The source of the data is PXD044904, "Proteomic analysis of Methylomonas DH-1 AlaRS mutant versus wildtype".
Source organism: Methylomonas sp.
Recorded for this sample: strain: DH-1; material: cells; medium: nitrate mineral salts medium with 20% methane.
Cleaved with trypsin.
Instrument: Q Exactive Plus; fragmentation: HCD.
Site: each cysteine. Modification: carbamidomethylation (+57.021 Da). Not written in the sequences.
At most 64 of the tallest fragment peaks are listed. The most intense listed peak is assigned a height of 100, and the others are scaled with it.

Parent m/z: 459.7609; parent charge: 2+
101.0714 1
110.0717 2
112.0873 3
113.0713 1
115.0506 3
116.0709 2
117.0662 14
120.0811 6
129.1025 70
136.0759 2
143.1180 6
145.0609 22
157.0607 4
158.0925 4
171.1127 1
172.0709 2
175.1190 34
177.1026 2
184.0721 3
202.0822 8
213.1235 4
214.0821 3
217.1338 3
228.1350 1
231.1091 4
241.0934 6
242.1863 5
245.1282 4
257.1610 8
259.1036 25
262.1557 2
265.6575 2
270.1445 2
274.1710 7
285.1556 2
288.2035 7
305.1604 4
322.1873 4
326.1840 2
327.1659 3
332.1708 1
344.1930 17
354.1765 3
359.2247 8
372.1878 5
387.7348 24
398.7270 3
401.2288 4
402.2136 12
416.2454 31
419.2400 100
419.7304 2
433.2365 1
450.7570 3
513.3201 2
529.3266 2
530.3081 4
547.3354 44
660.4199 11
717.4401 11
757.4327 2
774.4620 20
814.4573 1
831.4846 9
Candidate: SGGGLKPFR, 0.99
Explained intensity: 79%
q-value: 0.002
Residues whose order the peaks leave open: none
Marked peaks: R-NH3 immonium (112.0873) | internal GG (115.0506) | a(2) (117.0662) | F immonium (120.0811) | internal GL-CO (143.1180) | b(2) (145.0609) | y(1)-NH3 (158.0925) | internal GL (171.1127) | internal GGG (172.0709) | y(1) (175.1190) | b(3)-H2O (184.0721) | b(3) (202.0822) | internal PF-CO (217.1338) | internal GGL (228.1350) | a(4) (231.1091) | b(4)-H2O (241.0934) | internal LK (242.1863) | internal PF (245.1282) | b(4) (259.1036) | y(4)-NH3++ (265.6575) | y(4)++ (274.1710) | internal GGGL (285.1556) | y(2)-NH3 (305.1604) | y(2) (322.1873) | a(5) (344.1930) | b(5)-H2O (354.1765) | y(6)++ (359.2247) | b(5) (372.1878) | y(7)++ (387.7348) | y(3)-H2O (401.2288) | y(3)-NH3 (402.2136) | y(8)++ (416.2454) | y(3) (419.2400) | precursor-H2O++ (450.7570) | y(4)-H2O (529.3266) | y(4)-NH3 (530.3081) | y(4) (547.3354) | y(5) (660.4199) | y(6) (717.4401) | y(7)-NH3 (757.4327) | y(7) (774.4620) | y(8)-NH3 (814.4573) | y(8) (831.4846)